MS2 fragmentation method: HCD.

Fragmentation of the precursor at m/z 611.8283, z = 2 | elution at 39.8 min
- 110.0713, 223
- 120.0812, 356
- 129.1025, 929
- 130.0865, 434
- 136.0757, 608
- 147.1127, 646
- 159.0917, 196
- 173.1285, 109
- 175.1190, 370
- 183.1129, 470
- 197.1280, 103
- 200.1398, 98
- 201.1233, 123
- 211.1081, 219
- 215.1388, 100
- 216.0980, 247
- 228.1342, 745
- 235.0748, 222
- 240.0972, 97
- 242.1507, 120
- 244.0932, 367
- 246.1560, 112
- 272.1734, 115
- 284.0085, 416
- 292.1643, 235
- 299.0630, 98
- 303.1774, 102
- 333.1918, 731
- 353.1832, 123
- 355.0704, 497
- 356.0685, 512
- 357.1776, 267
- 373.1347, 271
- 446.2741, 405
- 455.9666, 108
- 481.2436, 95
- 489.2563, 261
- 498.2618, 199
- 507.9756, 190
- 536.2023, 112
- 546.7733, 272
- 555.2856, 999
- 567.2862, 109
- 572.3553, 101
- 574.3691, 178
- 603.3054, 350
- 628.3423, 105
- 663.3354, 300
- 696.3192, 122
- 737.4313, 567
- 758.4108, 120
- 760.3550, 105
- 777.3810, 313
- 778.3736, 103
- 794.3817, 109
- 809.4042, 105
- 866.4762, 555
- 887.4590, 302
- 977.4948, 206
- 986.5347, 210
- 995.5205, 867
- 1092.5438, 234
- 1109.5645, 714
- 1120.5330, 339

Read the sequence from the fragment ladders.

Precursor neutral mass is 1221.642 Da (m/z 611.8283, charge state 2+).

y series, read from the C-terminus, beginning at water plus a proton (19.018):
y1 147.1127: +128.0949 = K
y2 333.1918: +186.0791 = W
y3 446.2741: +113.0823 = L/I
y4 574.3691: +128.0950 = K
y5 737.4313: +163.0622 = Y
y6 866.4762: +129.0449 = E
y7 995.5205: +129.0443 = E
y8 1109.5645: +114.0440 = N
What is left from the last y ion to MH+: 113.08 = L/I

b ladder, read from the N-terminal end, beginning with a proton (1.007):
b2 228.1342: +227.1269 = a gap that fits A + R, or L/I + N, or Q + V (order open)
b3 357.1776: +129.0434 = E
b? 777.3810: +420.2034 = unidentified residues
Last b -> MH+ - H2O (whole peptide): 427.26 = unidentified residues

The matching peptide is INEEYKIWK; 1221.639 Da is its calculated mass. The ladders do not distinguish L from I.

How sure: secure, 99%
Peak assignments: y8++ at 555.2856; y1-H2O at 129.1025; y7 at 995.5205; b2 at 228.1342; y2 at 333.1918; y8 at 1109.5645; y1 at 147.1127; imm(Y) at 136.0757; y5 at 737.4313; y6 at 866.4762; y1-NH3 at 130.0865; y3 at 446.2741; internal-NE at 244.0932; precursor-NH3++ at 603.3054; b6 at 777.3810; y8-NH3++ at 546.7733; internal-NEE at 373.1347; b3 at 357.1776; y7-H2O++ at 489.2563; internal-NE-CO at 216.0980; internal-YK at 292.1643; y8-NH3 at 1092.5438; b2-NH3 at 211.1081; y7++ at 498.2618; imm(W) at 159.0917; y4 at 574.3691; internal-NEEY at 536.2023; b6-NH3 at 760.3550; a2 at 200.1398